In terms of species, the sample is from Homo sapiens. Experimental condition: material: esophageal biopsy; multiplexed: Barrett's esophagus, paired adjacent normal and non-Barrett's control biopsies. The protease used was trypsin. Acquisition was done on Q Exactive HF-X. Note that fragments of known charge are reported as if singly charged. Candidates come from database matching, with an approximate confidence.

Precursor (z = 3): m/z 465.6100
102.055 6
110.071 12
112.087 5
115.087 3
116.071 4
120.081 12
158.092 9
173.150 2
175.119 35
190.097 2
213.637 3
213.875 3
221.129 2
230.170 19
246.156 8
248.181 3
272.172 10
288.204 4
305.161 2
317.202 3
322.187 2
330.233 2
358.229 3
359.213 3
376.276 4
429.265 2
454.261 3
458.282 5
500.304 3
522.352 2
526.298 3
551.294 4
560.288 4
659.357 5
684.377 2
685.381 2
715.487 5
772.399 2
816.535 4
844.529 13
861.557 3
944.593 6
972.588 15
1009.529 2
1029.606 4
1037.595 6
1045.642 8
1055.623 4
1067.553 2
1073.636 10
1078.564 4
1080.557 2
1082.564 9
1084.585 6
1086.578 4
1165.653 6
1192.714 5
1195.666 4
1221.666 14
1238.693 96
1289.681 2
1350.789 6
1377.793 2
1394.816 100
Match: [TMT6plex]-QK[TMT6plex]EQTFR (99%)
Elemental formula: C56[13C]8H105N15[15N]2O17 | Theoretical neutral mass: 1393.8083 Da | Precursor error: -0.1 ppm | Intensity explained: 50% | Cleavages seen: 6 of 6 | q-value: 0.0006 | Protein: 2-hydroxyacyl-CoA lyase 2 (ILVBL, A1L0T0) | Position in protein: 428-434 | Taxon: Homo sapiens | Precursor neutral mass: 1393.808 Da
Fragment ions: y1 at 175.119, y2 at 322.187, y4 at 551.294, y6 at 1037.595, b1 at 358.229, b2 at 715.487, b3 at 844.529, b4 at 972.588, b5 at 1073.636, y1-NH3 at 158.092, y2-NH3 at 305.161, b5-H2O at 1055.623, a1 at 330.233, a3 at 816.535, a4 at 944.593, a5 at 1045.642, precursor at 1394.816, imm(E) at 102.055, imm(R-NH3) at 112.087, imm(F) at 120.081, cleaved tag at 230.170